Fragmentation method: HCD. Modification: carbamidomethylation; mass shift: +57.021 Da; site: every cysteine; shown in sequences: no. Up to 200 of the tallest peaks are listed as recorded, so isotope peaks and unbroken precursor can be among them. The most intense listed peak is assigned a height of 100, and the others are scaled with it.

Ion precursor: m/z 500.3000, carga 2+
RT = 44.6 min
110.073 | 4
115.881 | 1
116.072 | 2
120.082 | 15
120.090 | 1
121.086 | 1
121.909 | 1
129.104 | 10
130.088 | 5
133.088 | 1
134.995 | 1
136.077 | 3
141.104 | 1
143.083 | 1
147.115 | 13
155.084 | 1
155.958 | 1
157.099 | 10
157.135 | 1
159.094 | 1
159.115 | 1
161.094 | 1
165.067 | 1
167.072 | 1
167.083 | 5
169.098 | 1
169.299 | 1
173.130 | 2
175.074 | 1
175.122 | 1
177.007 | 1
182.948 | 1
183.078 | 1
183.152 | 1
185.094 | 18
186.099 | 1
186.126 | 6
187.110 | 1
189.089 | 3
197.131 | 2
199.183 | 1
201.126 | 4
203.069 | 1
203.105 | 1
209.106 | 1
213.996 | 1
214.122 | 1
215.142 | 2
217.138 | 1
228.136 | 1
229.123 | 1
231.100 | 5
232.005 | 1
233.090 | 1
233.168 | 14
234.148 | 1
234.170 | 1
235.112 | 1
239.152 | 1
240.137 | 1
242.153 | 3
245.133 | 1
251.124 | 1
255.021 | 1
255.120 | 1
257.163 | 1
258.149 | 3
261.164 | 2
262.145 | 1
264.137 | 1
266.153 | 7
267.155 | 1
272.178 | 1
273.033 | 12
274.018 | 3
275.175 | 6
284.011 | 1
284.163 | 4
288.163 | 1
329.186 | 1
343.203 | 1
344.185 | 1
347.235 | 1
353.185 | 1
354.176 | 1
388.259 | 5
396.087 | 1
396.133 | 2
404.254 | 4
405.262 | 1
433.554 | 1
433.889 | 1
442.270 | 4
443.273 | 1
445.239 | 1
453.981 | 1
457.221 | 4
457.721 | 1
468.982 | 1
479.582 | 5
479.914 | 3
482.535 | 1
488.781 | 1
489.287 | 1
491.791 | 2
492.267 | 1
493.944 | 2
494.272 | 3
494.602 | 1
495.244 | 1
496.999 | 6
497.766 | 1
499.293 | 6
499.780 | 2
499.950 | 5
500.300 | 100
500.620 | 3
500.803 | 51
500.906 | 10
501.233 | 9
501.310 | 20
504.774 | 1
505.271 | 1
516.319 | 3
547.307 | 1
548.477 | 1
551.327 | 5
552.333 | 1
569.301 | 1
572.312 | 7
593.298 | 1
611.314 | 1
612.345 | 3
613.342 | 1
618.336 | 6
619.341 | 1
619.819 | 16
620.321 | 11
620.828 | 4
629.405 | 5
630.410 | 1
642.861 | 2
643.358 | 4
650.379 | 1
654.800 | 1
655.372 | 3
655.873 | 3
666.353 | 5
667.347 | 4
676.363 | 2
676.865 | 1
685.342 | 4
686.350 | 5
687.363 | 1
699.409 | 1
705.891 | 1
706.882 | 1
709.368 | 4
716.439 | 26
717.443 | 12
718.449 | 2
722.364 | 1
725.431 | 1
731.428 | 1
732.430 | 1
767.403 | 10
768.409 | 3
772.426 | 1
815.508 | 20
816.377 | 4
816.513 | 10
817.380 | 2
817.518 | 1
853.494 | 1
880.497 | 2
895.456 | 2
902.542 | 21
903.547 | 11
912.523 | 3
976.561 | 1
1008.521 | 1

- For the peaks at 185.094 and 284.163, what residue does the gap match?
  The match is valine (V): gap 99.069, residue mass 99.068.

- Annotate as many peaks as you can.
  p^2+ (500.300), p^2+ 13C (500.803), y6 (716.439), y8 (902.542), y7 (815.508), b2 (185.094), y1 (147.115), y6 13C (717.443), y8 13C (903.547), y1-H2O (129.104), a2 (157.099), y7 13C (816.513), b3-H2O (266.153), y2 (275.175), b2-H2O (167.083), y5 (629.405), y3 (388.259), y1-NH3 (130.088), internal SLQI (442.270), b3 (284.163), b6 (612.345), y2-NH3 (258.149), y4 (516.319), y6 13C2 (718.449), p-NH3^2+ (491.791), y7 13C2 (817.518), b8 (853.494), b7 (725.431), y5 13C (630.410), b3-H2O 13C (267.155), y6-NH3 (699.409), y2-H2O (257.163), b4-H2O (353.185), internal SLQI 13C (443.273), b2 13C (186.099), internal SLQ (329.186)

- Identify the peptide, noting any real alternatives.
  PSVSLQIQK
Est. probability: 99%
Other contenders: none found

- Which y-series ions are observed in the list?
  y1, y2, y3, y4, y5, y6, y7 and y8.

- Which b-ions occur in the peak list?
  b2, b3, b6, b7 and b8.